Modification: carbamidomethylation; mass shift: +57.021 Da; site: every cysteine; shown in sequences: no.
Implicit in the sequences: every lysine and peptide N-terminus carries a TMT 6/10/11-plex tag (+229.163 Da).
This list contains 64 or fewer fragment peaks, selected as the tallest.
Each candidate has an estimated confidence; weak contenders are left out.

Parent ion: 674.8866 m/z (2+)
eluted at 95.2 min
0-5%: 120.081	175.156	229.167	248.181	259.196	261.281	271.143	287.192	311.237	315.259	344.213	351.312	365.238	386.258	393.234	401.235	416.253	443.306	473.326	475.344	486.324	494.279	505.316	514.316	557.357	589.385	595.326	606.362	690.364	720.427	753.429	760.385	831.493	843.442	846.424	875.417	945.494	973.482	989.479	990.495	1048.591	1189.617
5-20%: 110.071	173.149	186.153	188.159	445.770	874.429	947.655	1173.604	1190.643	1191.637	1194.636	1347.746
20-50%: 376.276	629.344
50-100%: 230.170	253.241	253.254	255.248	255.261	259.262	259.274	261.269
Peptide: GGGLDMNVK, probability 90%
Modifications: only the fixed ones | Theoretical neutral mass: 1347.7586 Da | Error: +0.0 ppm | Source protein: Furin (MGAL_10B090689, A0A8B6C6S7) | Location: 3-11
Peak labels: 230.170: tag ion, 259.196: a1, 287.192: b1, 344.213: b2, 376.276: y1, 401.235: b3, 475.344: y2, 486.324: a4, 494.279: y7-H2O++, 514.316: b4, 589.385: y3, 629.344: b5, 720.427: y4, 760.385: b6, 874.429: b7

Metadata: The sample was sourced from Mytilus galloprovincialis. The study tests how two cryoprotectants, dimethyl sulfoxide and ethylene glycol, affect Mediterranean mussel oocytes, either alone with flash freezing or followed by monitored slow freezing, against seawater controls. Oocytes from four females were split into five treatments. The 20 samples were TMT-labelled and pooled, so each run holds a mix of conditions. Recorded for this sample: material: oocytes; multiplexed conditions: seawater control, DMSO 1.5 M, ethylene glycol 1.5 M, each cryoprotectant with flash freezing or monitored slow freezing; fraction: 5. Peptides were produced with trypsin as the protease. Tandem mass spectra were obtained on LTQ Orbitrap Elite.